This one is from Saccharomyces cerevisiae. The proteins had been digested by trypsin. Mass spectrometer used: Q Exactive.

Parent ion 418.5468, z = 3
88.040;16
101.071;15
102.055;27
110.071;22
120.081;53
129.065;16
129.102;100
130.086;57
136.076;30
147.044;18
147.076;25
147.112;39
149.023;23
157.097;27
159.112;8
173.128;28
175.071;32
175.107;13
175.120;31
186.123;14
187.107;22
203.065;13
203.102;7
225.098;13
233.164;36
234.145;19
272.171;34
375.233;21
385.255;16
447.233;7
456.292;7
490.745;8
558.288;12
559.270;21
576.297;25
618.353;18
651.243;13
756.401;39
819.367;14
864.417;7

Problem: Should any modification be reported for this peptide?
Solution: No reportable modification.

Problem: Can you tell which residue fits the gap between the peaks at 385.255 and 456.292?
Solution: The step is 71.037; alanine (A) has residue mass 71.037 and matches it.

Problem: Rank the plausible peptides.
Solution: SSVSHGNEAIPR
Match confidence: 99%

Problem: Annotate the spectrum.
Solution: y1 = 175.120, y2 = 272.171, y3 = 385.255, y4 = 456.292, y7 = 756.401, y8 2+ = 447.233, y9 2+ = 490.745, b2 = 175.071, a2 = 147.076, immonium E = 102.055, immonium H = 110.071

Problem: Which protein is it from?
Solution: Vacuolar amino acid transporter 4 (AVT4, P50944), residues 100 to 111.

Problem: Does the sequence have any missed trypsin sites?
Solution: Missed cleavages: none.